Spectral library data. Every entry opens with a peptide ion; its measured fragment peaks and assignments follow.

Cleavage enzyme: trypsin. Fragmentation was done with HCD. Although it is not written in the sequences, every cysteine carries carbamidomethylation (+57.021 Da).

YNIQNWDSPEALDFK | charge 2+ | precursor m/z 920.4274
101.071:11.1 imm. Q
120.081:34.5 imm. F
129.102:12.1 y1-H2O
130.086:11.0 y1-NH3
136.075:61.6 imm. Y
147.113:21.9 y1
181.097:12.7
191.081:13.1
200.140:12.8 internal NI-CO
201.123:12.0
217.082:11.2
228.135:18.3 internal NI
233.092:11.7
242.150:11.7 internal IQ
246.127:36.5
261.087:13.2 b2-NH3
272.172:26.2
278.113:100.0 b2
294.179:30.4 y2
391.196:17.1 b3
409.208:25.8 y3
526.253:16.5 internal PEALD
593.325:21.0 y5
673.310:22.3
819.417:42.9 y7
844.386:13.6
906.448:29.1 y8
915.403:20.9
916.448:31.2
917.432:11.7
973.464:47.0
1021.485:33.7 y9
1022.474:18.1
1120.526:35.3
1207.551:26.2 y10
1249.569:24.6
1321.611:31.1 y11
1343.658:11.7
1345.605:25.0
1483.665:13.6
Confidence: very strong, 99%

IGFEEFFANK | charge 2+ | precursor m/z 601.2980
110.071:13.0
120.081:100.0 imm. F
129.103:28.7 y1-H2O
130.086:12.2 y1-NH3
136.076:14.9
141.102:14.8
143.118:13.7 a2
147.113:19.5 y1
155.081:12.6
157.134:7.7
169.097:15.5
169.133:32.3
171.113:10.3 b2
183.149:10.2
197.129:16.2
200.103:9.7
201.124:8.2
233.165:33.1
240.171:7.9
246.182:13.6
261.157:22.2 y2
268.166:18.7
283.140:10.5
313.187:13.4
371.155:10.8
429.236:10.8
467.257:13.0
480.736:14.7
484.238:7.6
523.284:9.9
537.277:19.6
580.343:12.7
593.821:9.8
609.323:12.1
722.406:7.7
755.368:9.3 y6
857.472:18.9
884.413:9.7 y7
1052.522:10.8
1088.501:16.7 y9
Confidence: very strong, 99%